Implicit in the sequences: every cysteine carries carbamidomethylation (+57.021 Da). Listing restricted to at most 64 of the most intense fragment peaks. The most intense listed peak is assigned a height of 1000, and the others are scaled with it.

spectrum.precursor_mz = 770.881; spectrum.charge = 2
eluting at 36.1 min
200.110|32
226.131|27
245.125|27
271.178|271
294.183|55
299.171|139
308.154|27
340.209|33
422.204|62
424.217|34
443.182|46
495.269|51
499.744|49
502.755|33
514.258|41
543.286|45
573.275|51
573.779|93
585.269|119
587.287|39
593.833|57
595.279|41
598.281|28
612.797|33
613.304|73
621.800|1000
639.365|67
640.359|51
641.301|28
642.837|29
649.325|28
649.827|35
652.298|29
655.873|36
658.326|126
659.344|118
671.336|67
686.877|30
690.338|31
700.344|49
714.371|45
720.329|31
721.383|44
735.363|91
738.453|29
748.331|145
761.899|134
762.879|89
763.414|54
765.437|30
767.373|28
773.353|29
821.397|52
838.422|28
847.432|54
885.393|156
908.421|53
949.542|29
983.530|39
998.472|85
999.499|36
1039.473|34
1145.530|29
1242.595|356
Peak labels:
m/z 422.204: y4
m/z 585.269: y5
m/z 748.331: y6
m/z 885.393: y7
m/z 998.472: y8
m/z 499.744: y8++
m/z 1145.530: y9
m/z 573.275: y9++
m/z 1242.595: y10
m/z 621.800: y10++
m/z 671.336: y11++
m/z 735.363: y13++
m/z 299.171: b4
m/z 543.286: b6
m/z 612.797: y10-H2O++
m/z 271.178: a4
m/z 245.125: internal PF
m/z 495.269: internal PFLH
m/z 821.397: internal PFLHYY
Proposed peptide: AAGVPFLHYYSMGK
Probability correct: 0.99
Modified residues: none
Formula: C73H105N17O18S
Share of listed intensity explained: 57%
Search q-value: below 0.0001

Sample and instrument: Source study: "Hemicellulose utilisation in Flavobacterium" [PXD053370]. Sample: Flavobacterium sp. F52. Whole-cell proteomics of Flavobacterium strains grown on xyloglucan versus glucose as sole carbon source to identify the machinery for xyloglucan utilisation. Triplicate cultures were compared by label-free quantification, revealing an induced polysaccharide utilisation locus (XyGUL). Sample conditions: strain: DSM2064 (UW101); material: whole cells; medium: minimal A medium with xyloglucan. The digestion used trypsin. Source instrument: Orbitrap Fusion.